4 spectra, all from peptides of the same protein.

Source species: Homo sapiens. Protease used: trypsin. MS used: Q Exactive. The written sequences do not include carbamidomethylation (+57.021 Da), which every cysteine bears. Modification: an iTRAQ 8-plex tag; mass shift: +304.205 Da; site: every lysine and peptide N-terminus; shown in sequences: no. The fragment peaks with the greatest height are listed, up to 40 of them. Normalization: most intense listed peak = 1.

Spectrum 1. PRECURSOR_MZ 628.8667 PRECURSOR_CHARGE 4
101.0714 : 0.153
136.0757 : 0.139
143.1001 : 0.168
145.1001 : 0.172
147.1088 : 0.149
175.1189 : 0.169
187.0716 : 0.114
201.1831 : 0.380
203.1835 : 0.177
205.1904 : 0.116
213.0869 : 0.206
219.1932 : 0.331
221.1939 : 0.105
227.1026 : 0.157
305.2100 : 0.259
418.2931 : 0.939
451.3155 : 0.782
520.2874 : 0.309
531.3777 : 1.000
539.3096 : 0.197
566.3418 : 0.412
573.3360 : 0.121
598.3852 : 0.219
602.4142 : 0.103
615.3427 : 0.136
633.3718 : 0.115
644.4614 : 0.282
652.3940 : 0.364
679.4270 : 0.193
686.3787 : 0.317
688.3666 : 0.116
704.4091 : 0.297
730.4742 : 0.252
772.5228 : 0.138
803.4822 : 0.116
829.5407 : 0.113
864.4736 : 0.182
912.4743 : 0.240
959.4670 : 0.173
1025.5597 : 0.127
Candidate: LLLQGEADQSLLTFIDK (prob. 99%)
Assigned peaks:
m/z 101.0714: imm. Q
m/z 305.2100: intact tag
m/z 418.2931: b1+
m/z 451.3155: y1+
m/z 531.3777: b2+
m/z 566.3418: y2+
m/z 644.4614: b3+
m/z 679.4270: y3+
m/z 772.5228: b4+
m/z 829.5407: b5+

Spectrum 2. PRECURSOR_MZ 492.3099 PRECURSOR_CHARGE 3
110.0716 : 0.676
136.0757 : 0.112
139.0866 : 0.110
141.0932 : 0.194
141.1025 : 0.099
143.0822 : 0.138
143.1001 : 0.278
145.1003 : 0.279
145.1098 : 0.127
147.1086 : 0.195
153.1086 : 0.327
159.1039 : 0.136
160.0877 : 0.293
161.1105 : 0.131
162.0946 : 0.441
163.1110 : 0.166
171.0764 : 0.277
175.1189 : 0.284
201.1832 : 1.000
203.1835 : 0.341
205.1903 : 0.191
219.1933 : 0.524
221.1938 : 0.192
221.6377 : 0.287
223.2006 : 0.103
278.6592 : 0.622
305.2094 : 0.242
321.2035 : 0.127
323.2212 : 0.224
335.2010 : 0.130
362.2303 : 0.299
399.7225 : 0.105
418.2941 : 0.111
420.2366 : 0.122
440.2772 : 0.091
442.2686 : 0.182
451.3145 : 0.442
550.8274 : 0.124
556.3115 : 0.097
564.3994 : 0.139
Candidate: HNLEIIK (prob. 99%)
Assigned peaks:
m/z 110.0716: imm. H
m/z 221.6377: b1++
m/z 278.6592: b2++
m/z 305.2094: intact tag
m/z 335.2010: b3++
m/z 399.7225: b4++
m/z 442.2686: b1+
m/z 451.3145: y1+
m/z 556.3115: b2+
m/z 564.3994: y2+

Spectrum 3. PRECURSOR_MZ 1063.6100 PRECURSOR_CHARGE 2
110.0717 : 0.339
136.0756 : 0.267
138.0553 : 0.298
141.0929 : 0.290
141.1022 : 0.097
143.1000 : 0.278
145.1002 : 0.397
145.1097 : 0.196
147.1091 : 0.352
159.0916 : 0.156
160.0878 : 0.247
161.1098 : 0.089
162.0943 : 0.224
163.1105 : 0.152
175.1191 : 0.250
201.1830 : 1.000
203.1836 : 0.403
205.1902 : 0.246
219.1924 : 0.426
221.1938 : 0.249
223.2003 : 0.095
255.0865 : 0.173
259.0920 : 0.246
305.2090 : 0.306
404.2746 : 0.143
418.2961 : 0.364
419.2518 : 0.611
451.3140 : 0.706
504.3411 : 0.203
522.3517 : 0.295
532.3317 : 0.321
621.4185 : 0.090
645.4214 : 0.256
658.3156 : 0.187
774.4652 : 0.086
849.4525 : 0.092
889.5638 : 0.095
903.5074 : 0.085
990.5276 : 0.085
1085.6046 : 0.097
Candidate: NILEESLCELVAK (prob. 90%)
Assigned peaks:
m/z 305.2090: intact tag
m/z 419.2518: b1+
m/z 451.3140: y1+
m/z 504.3411: a2+
m/z 522.3517: y2+
m/z 532.3317: b2+
m/z 621.4185: y3+
m/z 645.4214: b3+
m/z 774.4652: b4+
m/z 903.5074: b5+
m/z 990.5276: b6+
m/z 1085.6046: b7-H2O+

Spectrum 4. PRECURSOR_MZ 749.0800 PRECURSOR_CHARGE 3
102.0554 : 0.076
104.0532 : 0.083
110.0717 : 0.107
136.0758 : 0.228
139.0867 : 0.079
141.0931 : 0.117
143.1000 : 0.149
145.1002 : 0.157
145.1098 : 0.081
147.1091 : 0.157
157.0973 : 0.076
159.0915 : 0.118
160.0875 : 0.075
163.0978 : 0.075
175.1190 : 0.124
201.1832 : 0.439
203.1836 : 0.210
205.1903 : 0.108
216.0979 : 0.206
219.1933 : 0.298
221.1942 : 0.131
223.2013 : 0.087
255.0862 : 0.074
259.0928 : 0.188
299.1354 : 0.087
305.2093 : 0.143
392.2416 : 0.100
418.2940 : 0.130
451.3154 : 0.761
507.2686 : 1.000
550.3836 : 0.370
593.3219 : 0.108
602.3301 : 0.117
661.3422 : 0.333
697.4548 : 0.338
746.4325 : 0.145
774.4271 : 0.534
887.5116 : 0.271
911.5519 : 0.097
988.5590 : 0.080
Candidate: SDPGLLTNTMDVFVK (prob. 99%)
Assigned peaks:
m/z 104.0532: imm. M
m/z 216.0979: internal TN
m/z 305.2093: intact tag
m/z 392.2416: b1+
m/z 451.3154: y1+
m/z 507.2686: b2+
m/z 550.3836: y2+
m/z 661.3422: b4+
m/z 697.4548: y3+
m/z 746.4325: a5+
m/z 774.4271: b5+
m/z 887.5116: b6+
m/z 911.5519: y5+
m/z 988.5590: b7+

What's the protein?
DNA-dependent protein kinase catalytic subunit (PRKDC, P78527).